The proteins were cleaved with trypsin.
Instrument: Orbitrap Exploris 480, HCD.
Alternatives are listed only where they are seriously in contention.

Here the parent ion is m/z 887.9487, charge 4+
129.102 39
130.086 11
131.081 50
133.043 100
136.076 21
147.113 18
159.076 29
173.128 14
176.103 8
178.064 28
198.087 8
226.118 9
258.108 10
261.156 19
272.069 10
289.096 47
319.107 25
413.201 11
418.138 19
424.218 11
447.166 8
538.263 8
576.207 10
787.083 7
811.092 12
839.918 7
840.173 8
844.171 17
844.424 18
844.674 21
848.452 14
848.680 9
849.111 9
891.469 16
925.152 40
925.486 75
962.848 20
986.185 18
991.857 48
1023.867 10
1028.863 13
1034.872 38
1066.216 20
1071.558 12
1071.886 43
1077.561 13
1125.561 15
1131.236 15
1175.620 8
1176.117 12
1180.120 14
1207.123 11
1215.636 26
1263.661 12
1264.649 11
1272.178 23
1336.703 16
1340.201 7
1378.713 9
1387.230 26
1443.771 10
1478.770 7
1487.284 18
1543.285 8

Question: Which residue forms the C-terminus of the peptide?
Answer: Lysine, i.e. K.

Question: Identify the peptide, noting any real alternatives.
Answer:
* SAC[Carbamidomethyl]QESLTELAFQNETLRRFIFQQINYNK | 99%

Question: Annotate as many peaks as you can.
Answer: 129.102 y1-H2O | 130.086 y1-NH3 | 131.081 y2++ | 133.043 immonium C(cam) | 136.076 immonium Y | 147.113 y1 | 159.076 b2 | 258.108 internal QE | 261.156 y2 | 289.096 internal C[Carbamidomethyl]Q | 319.107 b3 | 418.138 internal C[Carbamidomethyl]QE | 424.218 y3 | 447.166 b4 | 538.263 y4 | 576.207 b5 | 787.083 y18+++ | 848.452 y20+++ | 891.469 y21+++ | 925.152 y22+++ | 925.486 y22+++ isotope | 962.848 y23+++ | 991.857 y24+++ | 1034.872 y25+++ | 1077.561 y26+++ | 1180.120 y18++ | 1207.123 y19-NH3++ | 1215.636 y19++ | 1263.661 y20-NH3++ | 1272.178 y20++ | 1336.703 y21++ | 1378.713 y22-NH3++ | 1387.230 y22++ | 1443.771 y23++ | 1478.770 y24-NH3++ | 1487.284 y24++ | 1543.285 y25-NH3++

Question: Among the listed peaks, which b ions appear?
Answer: b2, b3, b4 and b5.

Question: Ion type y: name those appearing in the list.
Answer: y1, y2, y3, y4, y18, y19, y20, y21, y22, y23, y24, y25 and y26.

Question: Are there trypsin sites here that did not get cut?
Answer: missed=2; after R18 and R19.